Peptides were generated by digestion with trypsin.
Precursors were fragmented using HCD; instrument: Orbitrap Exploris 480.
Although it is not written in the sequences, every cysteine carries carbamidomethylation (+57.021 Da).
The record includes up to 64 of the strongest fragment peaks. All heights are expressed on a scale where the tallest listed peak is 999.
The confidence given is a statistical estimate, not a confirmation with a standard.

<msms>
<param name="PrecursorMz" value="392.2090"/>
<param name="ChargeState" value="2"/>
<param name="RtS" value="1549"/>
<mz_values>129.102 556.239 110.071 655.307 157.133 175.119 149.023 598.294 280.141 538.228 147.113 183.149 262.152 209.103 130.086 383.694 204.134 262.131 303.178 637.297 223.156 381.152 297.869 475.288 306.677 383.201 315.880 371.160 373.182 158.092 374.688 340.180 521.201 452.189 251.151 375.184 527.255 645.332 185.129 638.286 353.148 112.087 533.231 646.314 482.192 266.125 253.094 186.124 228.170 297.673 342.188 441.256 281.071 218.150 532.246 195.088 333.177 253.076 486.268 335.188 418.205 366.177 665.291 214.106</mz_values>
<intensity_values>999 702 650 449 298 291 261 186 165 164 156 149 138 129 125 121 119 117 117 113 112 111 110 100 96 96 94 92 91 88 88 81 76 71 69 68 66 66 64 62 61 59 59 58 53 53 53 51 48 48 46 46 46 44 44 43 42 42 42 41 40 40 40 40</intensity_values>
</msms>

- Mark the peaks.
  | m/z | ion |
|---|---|
| 110.071 | imm. H |
| 129.102 | y1-H2O |
| 130.086 | y1-NH3 |
| 147.113 | y1 |
| 186.124 | y2-H2O |
| 204.134 | y2 |
| 297.673 | y6-H2O++ |
| 306.677 | y6++ |
| 335.188 | y7++ |
| 383.201 | precursor-H2O++ |
| 383.694 | precursor-NH3++ |
| 475.288 | y5 |

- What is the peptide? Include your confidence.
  {"NGHTGIGK": 0.99}

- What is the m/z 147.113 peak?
  The annotation at m/z 147.113 is y1, which stands for the last residue (K), charge 1+.

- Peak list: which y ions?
  y1, y2, y5, y6 and y7.